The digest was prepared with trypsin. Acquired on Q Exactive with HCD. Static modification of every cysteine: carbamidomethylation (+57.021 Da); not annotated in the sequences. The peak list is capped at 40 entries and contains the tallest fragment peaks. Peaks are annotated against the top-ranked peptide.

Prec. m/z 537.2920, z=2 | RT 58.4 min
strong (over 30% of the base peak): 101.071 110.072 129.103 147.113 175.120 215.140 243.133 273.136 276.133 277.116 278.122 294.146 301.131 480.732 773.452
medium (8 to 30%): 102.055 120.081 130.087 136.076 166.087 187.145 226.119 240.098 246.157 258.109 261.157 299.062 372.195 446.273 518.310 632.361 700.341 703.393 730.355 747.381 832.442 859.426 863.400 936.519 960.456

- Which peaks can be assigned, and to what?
    110.072 Imm-H
  129.103 y1-H2O
  130.087 y1-NH3
  136.076 Imm-Y
  147.113 y1
  261.157 y2
  273.136 a2
  301.131 b2
  700.341 b7
  773.452 y8
  936.519 y9

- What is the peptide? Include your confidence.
  1. HYGALTGLNK [99%]

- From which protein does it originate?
  Phosphoglycerate mutase 1 (PGAM1, Q5ZLN1, Gallus gallus), residues 91 to 100.